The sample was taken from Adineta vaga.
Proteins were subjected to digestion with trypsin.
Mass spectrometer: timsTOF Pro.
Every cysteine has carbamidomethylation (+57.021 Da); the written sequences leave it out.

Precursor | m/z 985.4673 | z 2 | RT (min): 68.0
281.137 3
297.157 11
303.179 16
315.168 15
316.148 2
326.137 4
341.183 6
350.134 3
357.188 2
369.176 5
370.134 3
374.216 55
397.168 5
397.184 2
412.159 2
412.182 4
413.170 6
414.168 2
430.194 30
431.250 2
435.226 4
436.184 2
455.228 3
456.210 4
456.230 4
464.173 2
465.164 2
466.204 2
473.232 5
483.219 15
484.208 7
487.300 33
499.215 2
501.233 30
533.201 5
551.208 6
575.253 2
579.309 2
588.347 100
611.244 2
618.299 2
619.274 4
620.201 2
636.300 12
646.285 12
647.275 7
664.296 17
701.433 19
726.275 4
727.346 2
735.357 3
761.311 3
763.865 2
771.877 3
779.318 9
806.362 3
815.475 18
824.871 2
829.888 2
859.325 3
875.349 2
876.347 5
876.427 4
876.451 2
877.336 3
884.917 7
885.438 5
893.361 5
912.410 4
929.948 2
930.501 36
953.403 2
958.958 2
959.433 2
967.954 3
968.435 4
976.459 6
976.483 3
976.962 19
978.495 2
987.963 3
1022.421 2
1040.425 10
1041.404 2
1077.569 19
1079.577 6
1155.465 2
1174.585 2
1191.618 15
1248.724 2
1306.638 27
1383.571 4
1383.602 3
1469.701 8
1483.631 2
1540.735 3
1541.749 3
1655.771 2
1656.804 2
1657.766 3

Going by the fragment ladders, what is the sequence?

A neutral mass of 1968.920 Da follows from the precursor at m/z 985.4673 with charge 2+.

y series (read from the C-terminus; start 19.018, water plus a proton):
y2 303.179: +284.161 = a mass that would fit Q + R
y3 374.216: +71.037 = A
y4 487.300: +113.084 = L/I
y5 588.347: +101.047 = T
y6 701.433: +113.086 = L/I
y7 815.475: +114.042 = N
y8 930.501: +115.026 = D
y9 1077.569: +147.068 = F
y10 1191.618: +114.049 = N
y11 1306.638: +115.020 = D
y12 1469.701: +163.063 = Y
y13 1540.735: +71.034 = A
y14 1655.771: +115.036 = D
Final y -> MH+: 314.16 = a mass that would fit K + W, or Q + W

From a start of one proton (1.007), the b ions read from the N-terminal end:
b ion 315.168: +314.161 = a mass that would fit K + W
b ion 430.194: +115.026 = D
b ion 501.233: +71.039 = A
b ion 664.296: +163.063 = Y
b ion 779.318: +115.022 = D
b ion 893.361: +114.043 = N
b ion 1040.425: +147.064 = F
b ion 1155.465: +115.040 = D
b ion 1483.631: +328.166 = unidentified residues

So far the sequence reads (314.161 Da)DAYDNFDNLTLA(284.161 Da), with masses in place of the unread parts. Read L as L or I.

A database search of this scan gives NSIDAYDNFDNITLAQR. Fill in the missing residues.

The gap of 314.161 is NSI, calculated 314.159.
The gap of 284.161 is QR, calculated 284.160.
Total: 1968.918 Da calculated, 1968.920 Da from the precursor.

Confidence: 0.99
Peak assignments: 588.347: y5, 374.216: y3, 930.501: y8, 487.300: y4, 430.194: b4, 501.233: b5, 1306.638: y11, 701.433: y6, 976.962: parent-17^2, 1077.569: y9, 815.475: y7, 664.296: b6, 303.179: y2, 1191.618: y10, 315.168: b3, 483.219: b5-18, 646.285: b6-18, 636.300: a6, 297.157: b3-18, 1040.425: b9, 779.318: b7, 1469.701: y12, 647.275: b6-17, 484.208: b5-17, 413.170: b4-17, 976.459: parent-18^2, 876.347: b8-17, 893.361: b8, 412.182: b4-18, 876.427: y15-17^2, 761.311: b7-18, 1541.749: y13+i, 735.357: y12^2, 1540.735: y13, 350.134: DAY internal, 1022.421: b9-18, 1174.585: y10-17, 357.188: y3-17, 1655.771: y14, 875.349: b8-18, 1155.465: b10, 1483.631: b13, 465.164: DAYD internal, 316.148: SID internal